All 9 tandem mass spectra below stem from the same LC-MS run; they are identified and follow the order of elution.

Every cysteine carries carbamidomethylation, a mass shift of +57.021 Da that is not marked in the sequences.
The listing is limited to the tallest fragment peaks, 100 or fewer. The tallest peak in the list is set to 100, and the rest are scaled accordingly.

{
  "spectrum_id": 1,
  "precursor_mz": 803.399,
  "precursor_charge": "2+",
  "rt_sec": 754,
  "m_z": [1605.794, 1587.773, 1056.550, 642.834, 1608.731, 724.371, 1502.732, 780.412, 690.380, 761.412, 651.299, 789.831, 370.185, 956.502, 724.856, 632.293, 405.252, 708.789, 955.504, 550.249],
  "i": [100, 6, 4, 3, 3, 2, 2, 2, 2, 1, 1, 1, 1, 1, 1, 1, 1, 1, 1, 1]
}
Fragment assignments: 690.380 [y7], 955.504 [y9], 1056.550 [y10], 642.834 [y12++], 724.371 [y13++], 550.249 [b5], 651.299 [b6], 1605.794 [prec], 956.502 [y9 iso1]
Candidates, best first:
1. SAYDLTQHTNATGVK (good)
Modified residues: none
Chemical formula: C68H108N20O25
Matched intensity: 85%
Order not fixed by the main ion series: S1-A2, D4-L5, Q7-H8, T9-K15

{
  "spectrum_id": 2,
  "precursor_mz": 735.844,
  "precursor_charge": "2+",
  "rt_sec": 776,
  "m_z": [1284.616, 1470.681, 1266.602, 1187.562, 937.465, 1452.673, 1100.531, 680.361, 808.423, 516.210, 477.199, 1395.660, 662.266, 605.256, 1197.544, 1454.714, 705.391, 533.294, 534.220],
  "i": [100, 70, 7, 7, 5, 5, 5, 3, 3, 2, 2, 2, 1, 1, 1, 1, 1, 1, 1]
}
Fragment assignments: 533.294 [y4], 680.361 [y5], 808.423 [y6], 937.465 [y7], 1100.531 [y8], 1187.562 [y9], 1284.616 [y10], 534.220 [b5], 1266.602 [y10-H2O], 516.210 [b5-H2O], 1470.681 [prec], 477.199 [EPSY internal], 605.256 [PSYEQ internal]
Candidates, best first:
1. GEPSYEQFEKEK (firm)
Modified residues: none
Chemical formula: C65H95N15O24
Matched intensity: 95%
Order not fixed by the main ion series: G1-E2, E9-K12

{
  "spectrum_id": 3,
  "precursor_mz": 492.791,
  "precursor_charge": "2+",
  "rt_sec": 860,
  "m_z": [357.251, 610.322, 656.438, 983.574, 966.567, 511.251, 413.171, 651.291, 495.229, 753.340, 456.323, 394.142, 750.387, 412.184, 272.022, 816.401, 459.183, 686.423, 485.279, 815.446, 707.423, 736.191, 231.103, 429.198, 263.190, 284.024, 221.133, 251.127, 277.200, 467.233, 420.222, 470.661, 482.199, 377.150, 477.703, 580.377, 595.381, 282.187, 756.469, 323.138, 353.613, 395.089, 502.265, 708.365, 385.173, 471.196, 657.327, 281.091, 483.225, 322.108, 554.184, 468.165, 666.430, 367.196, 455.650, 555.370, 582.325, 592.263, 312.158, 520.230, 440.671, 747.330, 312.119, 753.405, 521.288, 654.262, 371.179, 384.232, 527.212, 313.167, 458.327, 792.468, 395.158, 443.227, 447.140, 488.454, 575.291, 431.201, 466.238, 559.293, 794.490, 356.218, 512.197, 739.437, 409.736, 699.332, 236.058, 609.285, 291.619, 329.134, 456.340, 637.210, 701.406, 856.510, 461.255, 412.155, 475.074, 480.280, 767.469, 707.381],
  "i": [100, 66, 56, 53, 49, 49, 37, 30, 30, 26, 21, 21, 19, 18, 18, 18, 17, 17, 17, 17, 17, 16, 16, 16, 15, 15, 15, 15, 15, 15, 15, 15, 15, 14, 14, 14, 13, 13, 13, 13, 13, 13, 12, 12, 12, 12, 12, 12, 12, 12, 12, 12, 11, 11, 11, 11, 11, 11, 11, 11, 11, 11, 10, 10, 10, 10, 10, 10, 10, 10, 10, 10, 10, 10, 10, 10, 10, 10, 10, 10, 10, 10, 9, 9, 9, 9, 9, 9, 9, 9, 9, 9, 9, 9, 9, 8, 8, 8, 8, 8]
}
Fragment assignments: 357.251 [y3], 456.323 [y4], 656.438 [y6], 856.510 [y8], 767.469 [y7-H2O], 384.232 [y7-H2O++], 312.119 [b3-NH3], 412.184 [b4-H2O], 413.171 [b4-NH3], 511.251 [b5-H2O], 610.322 [b6-H2O], 707.381 [b7-H2O], 708.365 [b7-NH3]
Candidates, best first:
1. QAETVVPLK (good)
Modified residues: none
Chemical formula: C44H77N11O14
Matched intensity: 26%
Order not fixed by the main ion series: A2-E3, T4-V5, P7-K9

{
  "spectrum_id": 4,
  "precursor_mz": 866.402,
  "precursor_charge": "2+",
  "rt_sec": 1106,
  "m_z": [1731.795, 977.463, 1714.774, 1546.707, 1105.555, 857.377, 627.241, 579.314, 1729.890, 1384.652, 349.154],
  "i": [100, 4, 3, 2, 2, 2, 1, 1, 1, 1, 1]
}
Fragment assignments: 579.314 [y5], 977.463 [y9], 1105.555 [y10], 1546.707 [y13], 349.154 [b3], 627.241 [b5], 1731.795 [prec]
Candidates, best first:
1. ANYYDKPEGDDLFGK (good)
Modified residues: none
Chemical formula: C78H110N18O27
Matched intensity: 94%
Order not fixed by the main ion series: A1-N2, Y4-D5, P7-D10, D11-K15

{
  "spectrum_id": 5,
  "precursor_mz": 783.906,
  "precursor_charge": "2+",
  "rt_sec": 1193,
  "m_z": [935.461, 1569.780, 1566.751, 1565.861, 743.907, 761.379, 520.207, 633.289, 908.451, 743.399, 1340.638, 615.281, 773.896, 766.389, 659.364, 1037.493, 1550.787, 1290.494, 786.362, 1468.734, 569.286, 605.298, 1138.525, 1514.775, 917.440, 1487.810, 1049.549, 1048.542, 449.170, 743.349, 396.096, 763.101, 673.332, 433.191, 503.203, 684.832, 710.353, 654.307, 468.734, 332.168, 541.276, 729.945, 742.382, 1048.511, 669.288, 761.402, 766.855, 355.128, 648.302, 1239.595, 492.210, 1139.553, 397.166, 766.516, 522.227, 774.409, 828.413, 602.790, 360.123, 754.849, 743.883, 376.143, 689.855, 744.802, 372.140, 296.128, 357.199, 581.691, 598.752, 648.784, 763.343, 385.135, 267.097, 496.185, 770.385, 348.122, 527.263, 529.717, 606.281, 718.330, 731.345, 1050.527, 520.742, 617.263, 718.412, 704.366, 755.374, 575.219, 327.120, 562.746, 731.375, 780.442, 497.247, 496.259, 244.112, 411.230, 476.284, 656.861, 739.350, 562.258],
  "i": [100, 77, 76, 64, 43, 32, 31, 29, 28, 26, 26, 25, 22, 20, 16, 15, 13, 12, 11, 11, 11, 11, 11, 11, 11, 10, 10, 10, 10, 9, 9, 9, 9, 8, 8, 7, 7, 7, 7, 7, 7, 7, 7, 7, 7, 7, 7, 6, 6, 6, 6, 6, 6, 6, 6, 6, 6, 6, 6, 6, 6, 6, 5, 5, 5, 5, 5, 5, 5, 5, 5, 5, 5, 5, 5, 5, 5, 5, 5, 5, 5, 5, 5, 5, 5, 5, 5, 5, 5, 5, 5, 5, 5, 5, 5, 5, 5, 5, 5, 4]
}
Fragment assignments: 704.366 [y6], 761.379 [y7], 908.451 [y8], 1037.493 [y9], 1138.525 [y10], 1239.595 [y11], 1340.638 [y12], 659.364 [b6]
Candidates, best first:
1. IITTTEFGNNDITK (good)
Modified residues: none
Chemical formula: C68H111N17O25
Matched intensity: 12%
Order not fixed by the main ion series: N9-K14

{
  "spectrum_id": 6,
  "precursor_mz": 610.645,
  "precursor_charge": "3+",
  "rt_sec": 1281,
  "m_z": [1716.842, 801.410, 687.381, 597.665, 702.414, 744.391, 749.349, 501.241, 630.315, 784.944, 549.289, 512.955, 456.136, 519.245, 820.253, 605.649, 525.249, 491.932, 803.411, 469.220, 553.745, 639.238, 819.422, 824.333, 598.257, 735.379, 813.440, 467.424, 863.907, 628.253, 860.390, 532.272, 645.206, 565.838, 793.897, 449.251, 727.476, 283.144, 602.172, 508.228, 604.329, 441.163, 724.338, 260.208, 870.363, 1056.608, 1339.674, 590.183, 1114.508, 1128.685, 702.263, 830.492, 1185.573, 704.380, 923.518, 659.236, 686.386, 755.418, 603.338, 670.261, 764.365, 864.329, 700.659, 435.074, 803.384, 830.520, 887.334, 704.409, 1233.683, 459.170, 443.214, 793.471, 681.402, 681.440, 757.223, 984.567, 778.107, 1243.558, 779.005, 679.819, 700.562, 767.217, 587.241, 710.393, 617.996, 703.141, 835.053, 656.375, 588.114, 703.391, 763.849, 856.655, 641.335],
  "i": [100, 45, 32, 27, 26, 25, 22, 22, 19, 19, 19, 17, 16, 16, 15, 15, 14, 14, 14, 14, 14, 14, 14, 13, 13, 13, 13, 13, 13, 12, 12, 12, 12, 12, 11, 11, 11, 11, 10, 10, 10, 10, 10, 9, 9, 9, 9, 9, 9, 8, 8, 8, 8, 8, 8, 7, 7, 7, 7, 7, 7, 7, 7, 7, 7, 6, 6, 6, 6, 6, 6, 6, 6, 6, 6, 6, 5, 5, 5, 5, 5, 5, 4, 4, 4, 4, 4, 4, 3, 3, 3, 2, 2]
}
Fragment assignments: 603.338 [y5], 702.414 [y6], 830.492 [y7], 1128.685 [y10], 686.386 [y12++], 801.410 [y14++], 1716.842 [y15], 459.170 [b4], 587.241 [b5], 702.263 [b6], 887.334 [b8], 735.379 [y13-NH3++], 441.163 [b4-H2O], 443.214 [VEDV internal]
Candidates, best first:
1. IDDDQDGQIKVEDVLK (firm)
Modified residues: none
Chemical formula: C77H128N20O31
Matched intensity: 24%
Order not fixed by the main ion series: G7-Q8, E12-K16

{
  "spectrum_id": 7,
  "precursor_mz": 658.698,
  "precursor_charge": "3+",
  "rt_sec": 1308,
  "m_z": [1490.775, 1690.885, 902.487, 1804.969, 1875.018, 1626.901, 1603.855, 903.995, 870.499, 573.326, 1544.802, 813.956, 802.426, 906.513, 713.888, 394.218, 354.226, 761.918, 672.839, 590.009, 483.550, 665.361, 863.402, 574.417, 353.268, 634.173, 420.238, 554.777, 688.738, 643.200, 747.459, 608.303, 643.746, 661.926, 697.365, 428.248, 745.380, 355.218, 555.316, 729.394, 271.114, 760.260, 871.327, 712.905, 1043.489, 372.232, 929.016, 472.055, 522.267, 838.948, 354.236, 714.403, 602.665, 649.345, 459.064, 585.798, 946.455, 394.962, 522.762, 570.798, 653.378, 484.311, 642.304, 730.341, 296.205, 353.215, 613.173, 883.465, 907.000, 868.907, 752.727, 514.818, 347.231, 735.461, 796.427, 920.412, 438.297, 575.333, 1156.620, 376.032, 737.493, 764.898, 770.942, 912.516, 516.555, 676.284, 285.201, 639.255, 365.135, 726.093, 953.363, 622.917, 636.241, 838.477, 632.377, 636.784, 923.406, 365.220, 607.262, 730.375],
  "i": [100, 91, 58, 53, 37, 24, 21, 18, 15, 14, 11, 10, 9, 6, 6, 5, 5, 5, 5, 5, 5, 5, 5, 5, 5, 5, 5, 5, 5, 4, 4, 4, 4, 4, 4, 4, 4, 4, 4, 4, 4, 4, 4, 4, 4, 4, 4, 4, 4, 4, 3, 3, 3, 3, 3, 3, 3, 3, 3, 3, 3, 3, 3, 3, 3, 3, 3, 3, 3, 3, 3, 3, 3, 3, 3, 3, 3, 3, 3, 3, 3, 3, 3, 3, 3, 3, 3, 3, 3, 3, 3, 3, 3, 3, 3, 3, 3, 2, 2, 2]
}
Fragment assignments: 347.231 [y3], 573.326 [y5], 946.455 [y8], 522.267 [y9++], 697.365 [y12++], 1490.775 [y13], 1603.855 [y14], 802.426 [y14++], 1690.885 [y15], 902.487 [y16++], 1875.018 [y17], 484.311 [b5], 514.818 [b10++], 555.316 [y5-H2O], 665.361 [y12-CH4SO++], 929.016 [y17-H2O++], 353.215 [b4-H2O]
Candidates, best first:
1. VALSIPRPPPPEM(ox)PESLK (firm)
Modified residues: oxidation on M13
Chemical formula: C89H148N22O26S
Matched intensity: 47%
Order not fixed by the main ion series: R7-P9, P11-M13, P14-E15, S16-K18

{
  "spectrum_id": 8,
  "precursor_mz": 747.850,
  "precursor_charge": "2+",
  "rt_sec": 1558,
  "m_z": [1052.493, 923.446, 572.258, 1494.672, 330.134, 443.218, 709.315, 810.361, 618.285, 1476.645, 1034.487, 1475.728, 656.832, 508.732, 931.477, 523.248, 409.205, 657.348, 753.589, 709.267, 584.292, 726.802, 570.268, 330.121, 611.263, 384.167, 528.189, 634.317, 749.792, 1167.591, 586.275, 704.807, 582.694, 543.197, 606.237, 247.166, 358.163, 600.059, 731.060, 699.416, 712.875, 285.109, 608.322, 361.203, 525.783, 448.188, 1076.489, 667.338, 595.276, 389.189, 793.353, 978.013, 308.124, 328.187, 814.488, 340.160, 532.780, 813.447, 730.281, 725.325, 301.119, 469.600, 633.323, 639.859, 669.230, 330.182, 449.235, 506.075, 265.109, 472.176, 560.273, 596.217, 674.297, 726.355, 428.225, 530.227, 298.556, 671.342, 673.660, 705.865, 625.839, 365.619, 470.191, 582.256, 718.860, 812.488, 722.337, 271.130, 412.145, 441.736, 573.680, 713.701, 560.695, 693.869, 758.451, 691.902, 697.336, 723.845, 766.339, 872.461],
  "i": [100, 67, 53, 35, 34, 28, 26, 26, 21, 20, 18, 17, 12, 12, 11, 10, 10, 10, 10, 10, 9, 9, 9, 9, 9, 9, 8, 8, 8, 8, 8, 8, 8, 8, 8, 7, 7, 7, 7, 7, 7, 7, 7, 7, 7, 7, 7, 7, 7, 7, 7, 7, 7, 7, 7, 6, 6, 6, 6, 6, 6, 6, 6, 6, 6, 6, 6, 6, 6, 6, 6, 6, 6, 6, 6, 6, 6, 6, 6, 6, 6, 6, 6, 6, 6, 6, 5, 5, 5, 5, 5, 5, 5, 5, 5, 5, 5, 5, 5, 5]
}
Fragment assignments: 409.205 [y3], 523.248 [y4], 709.315 [y6], 810.361 [y7], 923.446 [y8], 1052.493 [y9], 330.134 [b3], 443.218 [b4], 572.258 [b5], 1034.487 [y9-H2O], 667.338 [b6-H2O], 328.187 [DVI internal]
Candidates, best first:
1. DDVIELTDANFDK (firm)
Modified residues: none
Chemical formula: C64H99N15O26
Matched intensity: 37%
Order not fixed by the main ion series: D1-V3, D8-A9, F11-K13

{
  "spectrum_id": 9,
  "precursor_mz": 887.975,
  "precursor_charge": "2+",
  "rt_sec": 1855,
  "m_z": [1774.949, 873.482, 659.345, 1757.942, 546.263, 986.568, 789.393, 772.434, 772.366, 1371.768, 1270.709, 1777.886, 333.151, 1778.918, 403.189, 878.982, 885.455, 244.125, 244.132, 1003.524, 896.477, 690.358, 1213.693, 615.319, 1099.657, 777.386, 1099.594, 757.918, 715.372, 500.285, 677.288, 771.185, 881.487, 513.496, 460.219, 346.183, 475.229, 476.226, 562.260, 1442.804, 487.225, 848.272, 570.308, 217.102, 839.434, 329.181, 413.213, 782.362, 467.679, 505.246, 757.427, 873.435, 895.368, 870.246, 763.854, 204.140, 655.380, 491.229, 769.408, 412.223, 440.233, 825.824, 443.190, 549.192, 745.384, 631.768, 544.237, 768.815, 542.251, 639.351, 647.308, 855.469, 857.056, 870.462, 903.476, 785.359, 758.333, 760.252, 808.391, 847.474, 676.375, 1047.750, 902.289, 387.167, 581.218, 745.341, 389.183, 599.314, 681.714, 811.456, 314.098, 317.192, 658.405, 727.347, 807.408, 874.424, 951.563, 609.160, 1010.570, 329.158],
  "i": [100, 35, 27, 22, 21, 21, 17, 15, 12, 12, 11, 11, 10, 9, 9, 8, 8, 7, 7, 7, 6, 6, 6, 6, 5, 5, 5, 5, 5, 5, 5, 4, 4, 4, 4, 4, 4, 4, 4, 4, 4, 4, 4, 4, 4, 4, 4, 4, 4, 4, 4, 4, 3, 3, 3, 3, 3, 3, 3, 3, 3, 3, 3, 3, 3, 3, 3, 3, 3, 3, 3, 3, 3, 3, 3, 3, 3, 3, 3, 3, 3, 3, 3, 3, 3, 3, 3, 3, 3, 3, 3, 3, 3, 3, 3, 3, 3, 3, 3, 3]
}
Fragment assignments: 346.183 [y3], 475.229 [y4], 546.263 [y5], 659.345 [y6], 772.434 [y7], 873.482 [y8], 986.568 [y9], 1099.657 [y10], 1213.693 [y11], 1270.709 [y12], 1371.768 [y13], 1442.804 [y14], 757.427 [y15++], 333.151 [b3], 505.246 [b5], 562.260 [b6], 789.393 [b8], 1003.524 [b10], 329.158 [y3-NH3], 855.469 [y8-H2O], 387.167 [b4-NH3], 487.225 [b5-H2O], 772.366 [b8-NH3], 885.455 [b9-NH3], 1099.594 [b11-NH3], 878.982 [prec-H2O++], 1774.949 [prec], 244.132 [AAT internal]
Candidates, best first:
1. FNAATGNLLTLLAENGR (firm)
Modified residues: none
Chemical formula: C77H127N23O25
Matched intensity: 56%
Order not fixed by the main ion series: F1-N2, N15-R17

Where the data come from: The protease here was trypsin. Instrument used: timsTOF Pro.